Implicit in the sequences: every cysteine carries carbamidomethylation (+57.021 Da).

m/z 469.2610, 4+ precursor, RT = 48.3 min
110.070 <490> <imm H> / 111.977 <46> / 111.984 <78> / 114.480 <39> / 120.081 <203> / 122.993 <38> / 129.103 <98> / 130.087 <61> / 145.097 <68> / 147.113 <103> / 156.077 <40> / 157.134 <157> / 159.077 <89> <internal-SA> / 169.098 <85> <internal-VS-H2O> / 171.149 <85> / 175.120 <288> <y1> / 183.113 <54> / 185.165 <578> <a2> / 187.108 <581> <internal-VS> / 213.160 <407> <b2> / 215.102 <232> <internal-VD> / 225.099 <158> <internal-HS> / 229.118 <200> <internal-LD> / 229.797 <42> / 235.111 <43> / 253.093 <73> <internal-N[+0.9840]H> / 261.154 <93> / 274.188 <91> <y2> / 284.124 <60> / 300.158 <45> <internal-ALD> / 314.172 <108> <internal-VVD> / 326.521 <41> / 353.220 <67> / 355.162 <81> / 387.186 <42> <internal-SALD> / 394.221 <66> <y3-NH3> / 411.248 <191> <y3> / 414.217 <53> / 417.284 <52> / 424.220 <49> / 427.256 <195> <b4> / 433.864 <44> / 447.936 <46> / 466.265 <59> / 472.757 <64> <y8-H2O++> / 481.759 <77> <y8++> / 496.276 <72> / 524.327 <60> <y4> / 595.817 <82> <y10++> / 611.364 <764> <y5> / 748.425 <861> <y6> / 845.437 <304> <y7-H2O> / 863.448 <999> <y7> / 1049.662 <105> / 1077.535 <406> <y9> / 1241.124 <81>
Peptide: IVVDVSALDVN[+0.9840]HSLHVR
Certainty: 0.99
Could also be: none
Modifications: deamidation on N11
Chemical formula: C82H136N24O26
Monoisotopic mass: 1873.0058 Da
Share of listed intensity explained: 79%
Bonds covered: 12 of 16
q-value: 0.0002
Source protein: Large ribosomal subunit protein bL25 (rplY, S6A8L3)
Observed mass: 1873.015 Da

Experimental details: Experimental condition: organism: Treponema pedis; material: cell pellet. Proteins were digested with trypsin. The peptides were measured on Q Exactive.